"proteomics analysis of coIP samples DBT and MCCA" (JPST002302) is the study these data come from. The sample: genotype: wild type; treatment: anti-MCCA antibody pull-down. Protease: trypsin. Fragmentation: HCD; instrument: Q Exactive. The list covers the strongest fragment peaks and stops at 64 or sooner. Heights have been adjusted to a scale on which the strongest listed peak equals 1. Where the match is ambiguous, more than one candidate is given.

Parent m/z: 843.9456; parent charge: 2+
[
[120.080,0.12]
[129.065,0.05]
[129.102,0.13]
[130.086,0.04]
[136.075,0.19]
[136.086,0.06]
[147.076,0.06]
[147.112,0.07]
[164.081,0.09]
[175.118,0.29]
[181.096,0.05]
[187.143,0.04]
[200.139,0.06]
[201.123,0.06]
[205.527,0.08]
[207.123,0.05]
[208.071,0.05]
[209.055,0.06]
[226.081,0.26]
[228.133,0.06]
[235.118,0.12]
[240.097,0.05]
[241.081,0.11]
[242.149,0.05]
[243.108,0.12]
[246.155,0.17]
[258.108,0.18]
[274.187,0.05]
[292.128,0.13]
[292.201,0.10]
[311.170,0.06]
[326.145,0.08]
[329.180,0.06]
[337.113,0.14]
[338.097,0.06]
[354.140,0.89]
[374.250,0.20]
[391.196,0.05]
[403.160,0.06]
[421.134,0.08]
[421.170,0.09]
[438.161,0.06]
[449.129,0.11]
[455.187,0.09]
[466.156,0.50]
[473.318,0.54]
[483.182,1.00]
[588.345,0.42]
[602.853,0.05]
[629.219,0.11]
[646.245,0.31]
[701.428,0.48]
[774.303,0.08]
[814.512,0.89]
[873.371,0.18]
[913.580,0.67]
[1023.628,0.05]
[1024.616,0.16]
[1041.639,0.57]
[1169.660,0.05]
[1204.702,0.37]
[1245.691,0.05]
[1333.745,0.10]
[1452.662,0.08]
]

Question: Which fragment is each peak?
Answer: 175.12 [y1 +R]; 246.16 [y2 +A]; 374.25 [y3 +K]; 473.32 [y4 +V]; 588.35 [y5 +D]; 701.43 [y6 +L]; 814.51 [y7 +L]; 913.58 [y8 +V]; 1041.64 [y9 +Q]; 1204.70 [y10 +Y]; 602.85 [y10(2+)]; 1333.75 [y11 +E]; 226.08 [b2 +(-17.03)-QN]; 354.14 [b3 +Q]; 483.18 [b4 +E]; 646.25 [b5 +Y]; 774.30 [b6 +Q]; 873.37 [b7 +V]; 1023.63 [y9-18]; 1024.62 [y9-17]; 208.07 [b2-18]; 209.06 [b2-17]; 337.11 [b3-17]; 466.16 [b4-17]; 629.22 [b5-17]; 326.15 [a3]; 455.19 [a4]; 200.14 [internal KA]; 228.13 [internal QV]; 240.10 [internal QE-18]; 243.11 [internal NQ]; 258.11 [internal QE]; 292.13 [internal YQ]; 391.20 [internal YQV]; 403.16 [internal QEY-18]; 421.17 [internal QEY]; 136.08 [imm Y]

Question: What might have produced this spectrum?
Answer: (-17.03)-QNQEYQVLLDVKAR [confident, 99%]

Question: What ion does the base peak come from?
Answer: That's b4 at m/z 483.182, in other words the first 4 residues (QNQE), charge 1+.

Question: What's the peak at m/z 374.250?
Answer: m/z 374.250 is y3: the last 3 residues (KAR), charge 1+.

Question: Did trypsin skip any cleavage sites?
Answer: 1; cleavage was missed after K12.